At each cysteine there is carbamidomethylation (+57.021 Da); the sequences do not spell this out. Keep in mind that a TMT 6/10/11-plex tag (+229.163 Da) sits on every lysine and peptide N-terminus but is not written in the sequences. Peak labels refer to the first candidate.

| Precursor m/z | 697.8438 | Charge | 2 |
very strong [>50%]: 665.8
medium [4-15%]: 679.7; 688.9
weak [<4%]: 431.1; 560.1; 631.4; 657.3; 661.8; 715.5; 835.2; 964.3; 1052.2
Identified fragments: none
Peptide: no confident match

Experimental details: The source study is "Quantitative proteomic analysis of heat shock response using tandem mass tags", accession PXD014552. Sample source (organism): Saccharomyces cerevisiae. Yeast proteome changes during the heat shock response were quantified with TMT 2-plex labelling to assess the precision of peptide-level quantitation using multinotch MS3. Each labelled mix combines two conditions, was fractionated by basic-pH reversed-phase chromatography, and was analysed as a series of fractions; three such experiments were run. The sample: run type: fraction series; method: TMT 2-plex, multinotch SPS-MS3, Orbitrap Fusion; fraction: fraction 11. The fragment scans are low resolution (about ±0.5 m/z).